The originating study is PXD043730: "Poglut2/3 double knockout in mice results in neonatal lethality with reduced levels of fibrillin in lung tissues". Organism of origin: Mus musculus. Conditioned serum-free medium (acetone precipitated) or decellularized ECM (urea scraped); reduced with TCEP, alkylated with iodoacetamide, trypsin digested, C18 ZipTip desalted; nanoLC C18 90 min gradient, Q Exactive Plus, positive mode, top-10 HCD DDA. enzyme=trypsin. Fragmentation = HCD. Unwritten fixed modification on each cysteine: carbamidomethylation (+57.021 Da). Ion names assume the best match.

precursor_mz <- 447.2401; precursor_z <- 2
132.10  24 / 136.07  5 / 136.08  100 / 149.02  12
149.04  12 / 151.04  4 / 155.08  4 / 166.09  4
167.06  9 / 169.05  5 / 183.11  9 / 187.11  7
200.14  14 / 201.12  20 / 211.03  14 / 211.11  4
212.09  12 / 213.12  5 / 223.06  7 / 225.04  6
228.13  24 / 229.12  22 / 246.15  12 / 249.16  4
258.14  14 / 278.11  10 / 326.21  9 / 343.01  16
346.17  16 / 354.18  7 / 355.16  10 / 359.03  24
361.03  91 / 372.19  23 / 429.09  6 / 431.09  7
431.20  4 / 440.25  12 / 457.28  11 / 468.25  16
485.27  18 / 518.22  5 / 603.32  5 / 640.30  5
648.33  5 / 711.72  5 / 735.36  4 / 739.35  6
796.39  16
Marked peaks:
- 132.10: y1
- 246.15: y2
- 258.14: b3
- 372.19: b4
- 485.27: b5
- 648.33: b6
- 228.13: y2-18
- 229.12: y2-17
- 354.18: b4-18
- 355.16: b4-17
- 468.25: b5-17
- 457.28: a5
- 136.08: Imm-Y
Best match: SGLNIYNL (secure, 98%)
Modifications: none; Elemental formula: C40H64N10O13; Calculated mass: 892.4654 Da; Precursor mass error: +0.2 ppm; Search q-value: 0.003; Source protein: Lysosomal protective protein (Ctsa, P16675); Location: 265-272